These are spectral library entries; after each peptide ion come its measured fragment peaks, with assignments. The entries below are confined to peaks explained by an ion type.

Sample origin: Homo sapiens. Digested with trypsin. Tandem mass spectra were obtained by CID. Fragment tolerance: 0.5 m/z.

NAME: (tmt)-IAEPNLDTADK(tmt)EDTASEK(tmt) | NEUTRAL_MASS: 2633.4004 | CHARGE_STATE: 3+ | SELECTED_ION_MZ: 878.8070
343.3;0.13 "b1"
376.4;0.12 "y1"
414.3;0.07 "b2"
543.4;0.29 "b3"
544.4;0.07 "b3+i"
592.3;0.10 "y3"
683.5;1.00 "y8²⁺"
754.5;0.07 "b5"
764.4;0.50 "y5"
765.4;0.26 "y5+i"
776.5;0.13 "y10²⁺"
826.9;0.78 "y11²⁺"
873.0;0.08 "parent-H2O³⁺"
936.0;0.48 "b13²⁺"
982.6;0.41 "b7"
983.6;0.21 "b7+i"
990.6;0.08 "y7-H2O"
1008.5;0.12 "y7"
1046.8;0.89 "y15²⁺"
1056.6;0.06 "b16-H2O²⁺"
1130.2;0.11 "b17²⁺"
1146.8;0.52 "y17²⁺"
1269.7;0.33 "b10"
1270.7;0.19 "b10+i"
1365.8;0.07 "y8"
END
Confidence: confident, 99%

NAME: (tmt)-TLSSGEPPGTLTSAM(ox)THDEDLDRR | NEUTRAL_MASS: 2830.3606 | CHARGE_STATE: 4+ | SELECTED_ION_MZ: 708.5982
671.0;0.12 "y18-H2O³⁺ or y18-NH3³⁺"
674.2;0.02 "y5"
675.4;0.03 "b5"
676.9;1.00 "y18³⁺ or b12-H2O²⁺"
782.2;0.04 "y13²⁺"
804.4;0.36 "b6"
805.4;0.18 "b6+i"
966.3;0.14 "y17²⁺"
1014.8;0.12 "y18²⁺ or b18²⁺"
END
Confidence: confident, 98%

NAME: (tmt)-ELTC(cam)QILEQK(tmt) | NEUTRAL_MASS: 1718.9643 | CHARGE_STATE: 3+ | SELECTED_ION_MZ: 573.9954
358.3;0.02 "y1-H2O"
373.9;0.15 "y4²⁺"
376.3;0.43 "y1"
377.3;0.06 "y1+i"
430.4;0.04 "y5²⁺"
431.3;0.07 "b5²⁺"
487.9;0.67 "b6²⁺"
504.4;0.43 "y2"
505.4;0.11 "y2+i"
544.4;1.00 "b7²⁺"
555.4;0.05 "b3-H2O"
556.3;0.11 "b3-NH3"
557.4;0.04 "b3-NH3+i"
565.4;0.13 "y7-H2O²⁺"
568.0;0.10 "parent-H2O³⁺"
609.0;0.50 "b8²⁺"
633.4;0.36 "y3"
634.4;0.10 "y3+i"
673.1;0.09 "b9²⁺"
729.5;0.03 "y4-NH3"
746.5;0.17 "y4"
747.5;0.05 "y4+i"
861.4;0.15 "b5"
862.4;0.07 "b5+i"
974.5;0.29 "b6"
975.6;0.15 "b6+i"
1087.7;0.09 "b7"
1088.6;0.06 "b7+i"
1216.8;0.02 "b8"
END
Confidence: confident, 99%